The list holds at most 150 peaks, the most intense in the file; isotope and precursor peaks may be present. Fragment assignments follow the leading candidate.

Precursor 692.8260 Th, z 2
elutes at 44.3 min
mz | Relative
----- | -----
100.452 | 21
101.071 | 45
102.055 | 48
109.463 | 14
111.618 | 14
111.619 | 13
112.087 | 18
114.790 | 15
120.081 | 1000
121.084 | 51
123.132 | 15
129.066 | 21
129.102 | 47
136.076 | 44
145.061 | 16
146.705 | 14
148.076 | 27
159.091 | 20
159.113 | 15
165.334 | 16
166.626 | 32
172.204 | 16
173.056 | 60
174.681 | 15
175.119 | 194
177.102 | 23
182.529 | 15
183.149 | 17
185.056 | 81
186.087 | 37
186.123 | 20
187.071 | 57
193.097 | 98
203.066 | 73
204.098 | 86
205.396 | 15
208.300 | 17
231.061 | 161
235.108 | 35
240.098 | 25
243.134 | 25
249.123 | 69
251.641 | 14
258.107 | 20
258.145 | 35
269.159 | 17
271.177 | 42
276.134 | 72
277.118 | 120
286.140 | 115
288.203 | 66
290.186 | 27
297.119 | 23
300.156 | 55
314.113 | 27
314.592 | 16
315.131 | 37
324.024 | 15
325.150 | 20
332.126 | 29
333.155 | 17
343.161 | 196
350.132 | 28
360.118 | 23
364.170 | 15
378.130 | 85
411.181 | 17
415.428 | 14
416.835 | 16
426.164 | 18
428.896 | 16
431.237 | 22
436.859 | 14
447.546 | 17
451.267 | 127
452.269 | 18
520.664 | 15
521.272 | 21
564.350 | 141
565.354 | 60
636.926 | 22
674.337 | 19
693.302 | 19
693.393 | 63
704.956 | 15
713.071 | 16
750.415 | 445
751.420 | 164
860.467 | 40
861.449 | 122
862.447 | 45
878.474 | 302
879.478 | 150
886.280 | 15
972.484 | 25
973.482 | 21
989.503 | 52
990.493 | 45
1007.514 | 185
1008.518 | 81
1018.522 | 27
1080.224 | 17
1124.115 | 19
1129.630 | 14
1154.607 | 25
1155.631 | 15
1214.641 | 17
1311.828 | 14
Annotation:
175.12  y1 +R
288.20  y2 +L
451.27  y3 +Y
564.35  y4 +L
750.42  y6 +GE
878.47  y7 +Q
1007.51  y8 +E
231.06  b2 +N[Deamidated]D
378.13  b3 +F
271.18  y2-NH3
860.47  y7-H2O
861.45  y7-NH3
989.50  y8-H2O
990.49  y8-NH3
360.12  b3-H2O
203.07  a2
350.13  a3
186.09  int. QG
187.07  int. GE
240.10  int. EQ-H2O
243.13  int. EL
249.12  int. FE-CO
258.11  int. EQ
277.12  int. FE
297.12  int. EQG-H2O
300.16  int. GEL
315.13  int. EQG
101.07  imm(Q)
102.06  imm(E)
112.09  imm(R-NH3)
120.08  imm(F)
136.08  imm(Y)
121.08  imm(F) M+1
452.27  y3 M+1
565.35  y4 M+1
751.42  y6 M+1
862.45  y7-NH3 M+1
879.48  y7 M+1
1008.52  y8 M+1
Proposed peptides:
1. N[Deamidated]DFEQGELYLR, 99%
Mods: deamidation on N1
Theoretical neutral mass: 1383.6307 Da
Mass error: +4.9 ppm
Species: Homo sapiens
Residues whose order the peaks leave open: N1-D2, G6-E7

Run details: The sample under study is from Homo sapiens. Sample conditions: clinical group: histologically normal; time: adult; material: heart; extract: basic reversed-phase peptide fractionation; method: basic reversed-phase fractionation, LTQ Orbitrap Velos; fraction: 09. Digested with trypsin. The technique used to fragment the peptides was HCD.